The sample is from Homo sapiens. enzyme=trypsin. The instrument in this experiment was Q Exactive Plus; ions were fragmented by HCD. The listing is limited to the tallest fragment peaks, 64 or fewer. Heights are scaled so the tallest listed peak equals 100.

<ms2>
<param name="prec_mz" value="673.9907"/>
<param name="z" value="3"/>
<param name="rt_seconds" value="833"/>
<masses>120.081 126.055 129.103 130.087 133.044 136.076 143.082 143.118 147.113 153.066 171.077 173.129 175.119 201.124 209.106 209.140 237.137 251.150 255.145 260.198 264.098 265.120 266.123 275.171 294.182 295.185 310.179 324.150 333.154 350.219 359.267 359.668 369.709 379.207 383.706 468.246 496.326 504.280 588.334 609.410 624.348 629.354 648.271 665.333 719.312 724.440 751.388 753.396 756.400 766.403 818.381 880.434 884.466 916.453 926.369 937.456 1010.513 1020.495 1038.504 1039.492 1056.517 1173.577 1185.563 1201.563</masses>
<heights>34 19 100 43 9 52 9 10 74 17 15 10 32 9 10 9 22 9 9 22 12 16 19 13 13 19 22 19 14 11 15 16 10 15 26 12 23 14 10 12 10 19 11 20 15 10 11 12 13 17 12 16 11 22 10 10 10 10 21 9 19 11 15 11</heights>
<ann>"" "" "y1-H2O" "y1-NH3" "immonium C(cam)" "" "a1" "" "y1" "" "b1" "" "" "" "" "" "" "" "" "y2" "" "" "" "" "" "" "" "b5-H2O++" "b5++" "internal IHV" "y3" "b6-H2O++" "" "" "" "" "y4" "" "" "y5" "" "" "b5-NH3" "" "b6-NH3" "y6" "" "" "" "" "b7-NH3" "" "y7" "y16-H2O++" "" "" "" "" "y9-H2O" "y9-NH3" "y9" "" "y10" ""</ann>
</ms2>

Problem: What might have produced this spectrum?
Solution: [Acetyl]-QQTQHAVEGDC[Carbamidomethyl]DIHVLK (prob. 85%)

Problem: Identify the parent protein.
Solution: Alpha-2-HS-glycoprotein (AHSG, P12763, Bos taurus), residues 104 to 120.

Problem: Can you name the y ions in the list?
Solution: y1, y2, y3, y4, y5, y6, y7, y9 and y10.

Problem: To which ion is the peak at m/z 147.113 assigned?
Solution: The annotation at m/z 147.113 is y1, which stands for the last residue (K), charge 1+.

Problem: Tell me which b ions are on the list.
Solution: b1 and b5.